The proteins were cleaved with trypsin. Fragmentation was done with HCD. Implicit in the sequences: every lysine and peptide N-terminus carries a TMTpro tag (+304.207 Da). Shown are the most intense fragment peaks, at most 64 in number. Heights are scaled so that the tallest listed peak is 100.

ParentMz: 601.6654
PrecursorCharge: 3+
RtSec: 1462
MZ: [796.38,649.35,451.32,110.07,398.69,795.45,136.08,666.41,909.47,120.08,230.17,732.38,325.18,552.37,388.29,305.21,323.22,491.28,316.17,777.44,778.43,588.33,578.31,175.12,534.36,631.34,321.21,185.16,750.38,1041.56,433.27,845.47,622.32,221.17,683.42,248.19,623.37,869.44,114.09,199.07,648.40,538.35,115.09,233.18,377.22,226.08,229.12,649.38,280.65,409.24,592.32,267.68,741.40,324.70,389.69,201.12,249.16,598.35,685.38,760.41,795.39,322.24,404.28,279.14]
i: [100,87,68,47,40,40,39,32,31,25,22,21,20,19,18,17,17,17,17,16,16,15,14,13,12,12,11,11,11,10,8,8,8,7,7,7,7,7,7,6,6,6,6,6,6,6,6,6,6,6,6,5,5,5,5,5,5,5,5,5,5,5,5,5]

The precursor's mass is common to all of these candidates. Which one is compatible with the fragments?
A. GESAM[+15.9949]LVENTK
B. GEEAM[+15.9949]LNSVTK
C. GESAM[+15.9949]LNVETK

GESAM[+15.9949]LVENTK, option A.

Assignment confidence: firm, 99%
Peak assignments: 451.32 y1, 552.37 y2, 666.41 y3, 795.45 y4, 491.28 b2, 578.31 b3, 649.35 b4, 796.38 b5, 909.47 b6, 534.36 y2-H2O, 267.68 y2-H2O 2+, 648.40 y3-H2O, 649.38 y3-NH3, 324.70 y3-H2O 2+, 777.44 y4-H2O, 778.43 y4-NH3, 631.34 b4-H2O, 732.38 b5-CH4SO, 845.47 b6-CH4SO, 201.12 internal VE-CO, 229.12 internal VE, 305.21 intact tag